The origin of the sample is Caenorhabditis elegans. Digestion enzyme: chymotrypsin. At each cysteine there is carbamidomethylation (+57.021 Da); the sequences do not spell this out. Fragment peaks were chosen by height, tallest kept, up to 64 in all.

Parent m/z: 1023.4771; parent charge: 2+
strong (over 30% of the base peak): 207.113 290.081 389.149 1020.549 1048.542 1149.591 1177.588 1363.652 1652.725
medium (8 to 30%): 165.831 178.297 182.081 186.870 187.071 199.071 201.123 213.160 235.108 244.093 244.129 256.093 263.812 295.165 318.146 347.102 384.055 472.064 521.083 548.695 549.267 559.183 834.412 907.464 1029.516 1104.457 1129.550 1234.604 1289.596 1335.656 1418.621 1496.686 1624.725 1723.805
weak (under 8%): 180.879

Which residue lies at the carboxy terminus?
Y = tyrosine.

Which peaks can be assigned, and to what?
y1	182.08
internal EG	187.07
a2	207.11
internal VL	213.16
b2	235.11
internal EC	290.08
y2	295.17
b3-H2O	318.15
internal GEC	347.10
internal CEV	389.15
b5	549.27
b7	834.41
a9	1020.55
b9	1048.54
a10	1149.59
b10	1177.59
b11	1234.60
a12	1335.66
b12	1363.65
a14	1624.73
b14	1652.73

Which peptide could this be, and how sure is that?
SFTNVERTLEGECEVLY - very strong, 99%